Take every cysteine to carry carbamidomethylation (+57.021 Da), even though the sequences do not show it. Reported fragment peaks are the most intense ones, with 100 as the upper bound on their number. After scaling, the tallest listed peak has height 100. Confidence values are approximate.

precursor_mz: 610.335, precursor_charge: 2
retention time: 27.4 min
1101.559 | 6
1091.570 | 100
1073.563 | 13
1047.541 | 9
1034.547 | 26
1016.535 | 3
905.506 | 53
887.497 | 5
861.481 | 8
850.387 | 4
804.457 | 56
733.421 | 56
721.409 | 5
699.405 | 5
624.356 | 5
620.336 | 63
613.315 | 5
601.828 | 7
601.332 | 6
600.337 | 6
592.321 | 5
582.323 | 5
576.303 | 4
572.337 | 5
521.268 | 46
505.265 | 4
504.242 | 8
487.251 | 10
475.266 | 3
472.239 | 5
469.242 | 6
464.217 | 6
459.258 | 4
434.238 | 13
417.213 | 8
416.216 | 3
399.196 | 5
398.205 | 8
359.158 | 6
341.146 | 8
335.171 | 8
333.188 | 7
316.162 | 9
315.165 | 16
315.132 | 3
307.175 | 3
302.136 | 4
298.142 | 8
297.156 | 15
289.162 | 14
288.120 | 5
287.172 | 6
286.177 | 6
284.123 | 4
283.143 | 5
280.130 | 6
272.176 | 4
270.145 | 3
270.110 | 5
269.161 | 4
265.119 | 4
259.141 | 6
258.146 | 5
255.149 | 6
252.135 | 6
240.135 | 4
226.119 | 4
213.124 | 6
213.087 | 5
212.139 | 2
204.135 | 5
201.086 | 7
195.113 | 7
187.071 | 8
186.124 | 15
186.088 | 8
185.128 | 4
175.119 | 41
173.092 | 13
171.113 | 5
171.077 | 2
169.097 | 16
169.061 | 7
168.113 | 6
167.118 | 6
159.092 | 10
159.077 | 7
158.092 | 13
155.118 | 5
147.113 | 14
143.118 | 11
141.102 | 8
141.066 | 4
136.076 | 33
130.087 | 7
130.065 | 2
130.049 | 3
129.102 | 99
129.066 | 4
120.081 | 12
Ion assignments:
y1	175.119
y3	333.188
y4	434.238
y5	521.268
y6	620.336
y7	733.421
y8	804.457
y9	905.506
y10	1034.547
y11	1091.570
b2	186.124
b3	315.165
b4	416.216
b5	487.251
b6	600.337
b7	699.405
y1-NH3	158.092
y2-NH3	259.141
y3-NH3	316.162
y4-NH3	417.213
y5-NH3	504.242
y10-H2O	1016.535
y11-H2O	1073.563
b2-H2O	168.113
b2-NH3	169.097
b3-H2O	297.156
b3-NH3	298.142
b4-H2O	398.205
b5-H2O	469.242
b6-H2O	582.323
a3	287.172
a5	459.258
a6	572.337
prec-H2O 2+	601.332
prec-NH3 2+	601.828
int. TG-H2O	141.066
int. TG	159.077
int. GE-H2O	169.061
int. TA	173.092
int. AL	185.128
int. GE	187.071
int. GET-H2O	270.110
int. ETA-H2O	284.123
int. TAL	286.177
int. GET	288.120
int. ETA	302.136
int. GETA	359.158
First choice: KGETALVSTGTR
Match confidence: 0.99
PTMs: none
Explained intensity: 64%
Bond coverage: 10 of 11

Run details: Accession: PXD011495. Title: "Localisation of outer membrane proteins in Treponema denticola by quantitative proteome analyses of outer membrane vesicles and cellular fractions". The sample material stems from Treponema denticola ATCC 35405. Sample conditions: strain: ATCC 35405. For digestion, trypsin was used. The experiment used Q Exactive as its mass spectrometer.